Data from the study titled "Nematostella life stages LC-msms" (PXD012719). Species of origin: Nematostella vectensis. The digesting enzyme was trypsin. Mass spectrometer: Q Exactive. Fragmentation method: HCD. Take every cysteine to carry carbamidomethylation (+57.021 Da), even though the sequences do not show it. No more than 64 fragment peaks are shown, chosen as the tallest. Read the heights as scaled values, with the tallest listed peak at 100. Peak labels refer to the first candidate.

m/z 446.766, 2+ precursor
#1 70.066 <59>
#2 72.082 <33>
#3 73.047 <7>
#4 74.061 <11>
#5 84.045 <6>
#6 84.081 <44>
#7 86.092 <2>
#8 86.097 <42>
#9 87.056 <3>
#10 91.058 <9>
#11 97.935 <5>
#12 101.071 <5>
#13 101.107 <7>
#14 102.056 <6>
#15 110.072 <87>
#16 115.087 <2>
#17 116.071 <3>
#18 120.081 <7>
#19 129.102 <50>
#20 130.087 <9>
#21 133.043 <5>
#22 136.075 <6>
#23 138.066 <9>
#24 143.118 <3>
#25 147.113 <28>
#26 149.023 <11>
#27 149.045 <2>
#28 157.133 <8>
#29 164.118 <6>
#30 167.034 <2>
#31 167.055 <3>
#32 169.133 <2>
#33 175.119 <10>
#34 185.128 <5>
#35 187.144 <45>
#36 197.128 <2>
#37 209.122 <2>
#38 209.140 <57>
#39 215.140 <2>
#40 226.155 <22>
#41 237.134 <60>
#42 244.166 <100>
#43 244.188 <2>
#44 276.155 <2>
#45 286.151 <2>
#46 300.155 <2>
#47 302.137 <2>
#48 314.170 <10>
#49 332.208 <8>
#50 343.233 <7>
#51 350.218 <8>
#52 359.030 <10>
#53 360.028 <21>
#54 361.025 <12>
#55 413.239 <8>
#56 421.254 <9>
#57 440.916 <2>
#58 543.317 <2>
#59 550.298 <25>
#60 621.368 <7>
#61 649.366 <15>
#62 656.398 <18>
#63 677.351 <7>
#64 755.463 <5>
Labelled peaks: 147.11: y1; 244.17: y2; 343.23: y3; 543.32: y5; 656.40: y6; 755.46: y7; 237.13: b2; 350.22: b3; 421.25: b4; 550.30: b5; 649.37: b6; 129.10: y1-H2O; 130.09: y1-NH3; 226.16: y2-H2O; 332.21: b3-H2O; 209.14: a2; 621.37: a6; 157.13: LA-CO internal; 169.13: VP-CO internal; 185.13: LA internal; 197.13: VP internal; 300.16: AEV internal; 314.17: LAE internal; 413.24: VLAE internal; 70.07: immonium P; 72.08: immonium V; 84.05: immonium E-H2O; 84.08: immonium K-NH3; 86.10: immonium L/I; 101.11: immonium K; 102.06: immonium E; 110.07: immonium H
Best candidate: HVLAEVPK
ID confidence: almost certain
Mods: none
Explained intensity: 77%
Cleavages seen: 7 of 7
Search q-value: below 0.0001
Source protein: Copine-3 (NEMVEDRAFT_v1g168144, A7S9X6)
Location: 501-508